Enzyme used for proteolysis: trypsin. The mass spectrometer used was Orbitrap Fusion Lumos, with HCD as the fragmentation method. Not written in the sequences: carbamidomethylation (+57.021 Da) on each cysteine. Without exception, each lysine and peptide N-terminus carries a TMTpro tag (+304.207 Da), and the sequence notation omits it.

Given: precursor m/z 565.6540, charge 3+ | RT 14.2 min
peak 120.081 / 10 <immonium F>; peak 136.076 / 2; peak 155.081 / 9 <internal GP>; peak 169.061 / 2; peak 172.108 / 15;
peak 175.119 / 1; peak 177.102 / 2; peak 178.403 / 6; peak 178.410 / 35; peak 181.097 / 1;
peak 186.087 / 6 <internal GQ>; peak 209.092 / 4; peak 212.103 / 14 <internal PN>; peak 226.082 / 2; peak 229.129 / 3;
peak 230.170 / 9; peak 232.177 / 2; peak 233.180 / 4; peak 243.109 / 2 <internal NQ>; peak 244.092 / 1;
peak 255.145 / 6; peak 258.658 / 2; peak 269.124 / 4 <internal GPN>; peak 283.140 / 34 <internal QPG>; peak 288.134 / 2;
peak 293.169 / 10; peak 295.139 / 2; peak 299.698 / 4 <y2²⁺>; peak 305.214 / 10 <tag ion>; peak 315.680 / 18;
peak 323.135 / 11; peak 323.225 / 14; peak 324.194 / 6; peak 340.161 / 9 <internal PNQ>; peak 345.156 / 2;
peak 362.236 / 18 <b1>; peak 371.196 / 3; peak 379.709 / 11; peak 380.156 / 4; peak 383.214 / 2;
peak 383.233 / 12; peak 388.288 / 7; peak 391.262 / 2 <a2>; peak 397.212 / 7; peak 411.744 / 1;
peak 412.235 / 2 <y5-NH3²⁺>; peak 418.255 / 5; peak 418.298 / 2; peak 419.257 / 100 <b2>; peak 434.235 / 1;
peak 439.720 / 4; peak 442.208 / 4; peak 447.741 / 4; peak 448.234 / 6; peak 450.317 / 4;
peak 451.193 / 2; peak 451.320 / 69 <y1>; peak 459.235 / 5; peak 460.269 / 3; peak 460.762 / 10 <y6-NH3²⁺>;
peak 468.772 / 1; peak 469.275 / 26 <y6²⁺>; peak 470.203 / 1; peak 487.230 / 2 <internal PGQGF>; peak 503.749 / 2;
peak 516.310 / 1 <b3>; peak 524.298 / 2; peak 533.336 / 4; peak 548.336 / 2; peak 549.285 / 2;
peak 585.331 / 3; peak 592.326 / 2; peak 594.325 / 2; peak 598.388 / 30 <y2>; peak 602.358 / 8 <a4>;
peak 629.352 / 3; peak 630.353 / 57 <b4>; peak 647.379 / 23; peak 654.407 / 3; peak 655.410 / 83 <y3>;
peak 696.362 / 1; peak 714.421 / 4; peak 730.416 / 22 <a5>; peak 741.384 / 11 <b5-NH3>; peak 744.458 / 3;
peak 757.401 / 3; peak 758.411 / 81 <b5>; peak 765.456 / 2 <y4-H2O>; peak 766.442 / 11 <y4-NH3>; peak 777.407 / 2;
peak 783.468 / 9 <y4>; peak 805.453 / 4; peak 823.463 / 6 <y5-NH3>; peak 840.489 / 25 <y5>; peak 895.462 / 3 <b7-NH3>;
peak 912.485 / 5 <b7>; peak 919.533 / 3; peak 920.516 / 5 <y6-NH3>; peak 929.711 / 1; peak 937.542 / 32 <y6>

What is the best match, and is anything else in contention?
GGPNQPGQGFK, 0.99

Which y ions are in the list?
y1, y2, y3, y4, y5 and y6.

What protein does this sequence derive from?
Transcription elongation factor A protein-like 8 (TCEAL8, Q8IYN2), residues 52 to 62.